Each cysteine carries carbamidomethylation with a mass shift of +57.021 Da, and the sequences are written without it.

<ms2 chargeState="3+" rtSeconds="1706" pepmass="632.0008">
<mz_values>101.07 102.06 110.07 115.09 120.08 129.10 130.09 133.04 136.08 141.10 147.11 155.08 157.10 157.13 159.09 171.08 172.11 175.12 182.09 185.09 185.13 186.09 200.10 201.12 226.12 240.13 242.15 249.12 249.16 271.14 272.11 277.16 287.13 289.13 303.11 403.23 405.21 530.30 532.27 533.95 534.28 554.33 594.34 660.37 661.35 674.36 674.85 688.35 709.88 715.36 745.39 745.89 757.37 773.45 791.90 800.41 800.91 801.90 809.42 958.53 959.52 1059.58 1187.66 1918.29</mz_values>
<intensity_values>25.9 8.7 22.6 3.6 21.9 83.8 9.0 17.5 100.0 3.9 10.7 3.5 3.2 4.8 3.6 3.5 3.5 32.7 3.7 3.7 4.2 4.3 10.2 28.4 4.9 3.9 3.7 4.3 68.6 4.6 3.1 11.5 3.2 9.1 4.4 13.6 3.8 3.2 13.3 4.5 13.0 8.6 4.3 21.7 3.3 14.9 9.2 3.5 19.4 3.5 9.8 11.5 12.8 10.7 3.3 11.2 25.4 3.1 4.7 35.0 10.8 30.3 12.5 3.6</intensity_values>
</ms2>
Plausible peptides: {"YIQAACKTGQIKEVER": "secure"}
Elemental formula: C81H136N24O26S | Monoisotopic mass: 1892.9778 Da | Mass error: +1.4 ppm | Matched intensity: 64% | Measured neutral mass: 1892.981 Da | Residues whose order the peaks leave open: Y1-I2, G9-Q10, V14-E15
Annotation:
- immonium Q, 101.07
- immonium E, 102.06
- immonium C(cam), 133.04
- immonium Y, 136.08
- QA-CO internal, 172.11
- y1, 175.12
- GQ internal, 186.09
- QA internal, 200.10
- IQ internal, 242.15
- a2, 249.16
- QAA internal, 271.14
- b2, 277.16
- y2-NH3, 287.13
- CK internal, 289.13
- AAC internal, 303.11
- y3, 403.23
- b3, 405.21
- y9++, 530.30
- y4, 532.27
- y10++, 594.34
- y5, 660.37
- y11++, 674.36
- y12++, 709.88
- y13++, 745.39
- y13++ iso1, 745.89
- y6, 773.45
- y14-H2O++, 800.41
- y14-NH3++, 800.91
- y14++, 809.42
- y8, 958.53
- y9, 1059.58
- y10, 1187.66

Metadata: Organism of origin: Homo sapiens. Recorded for this sample: material: peripheral blood mononuclear cells; treatment: inflammatory stimulation; extract: cytoplasmic protein fraction; method: Q Exactive, shotgun LC-MS/MS. Protease: trypsin. Fragmentation mode: HCD.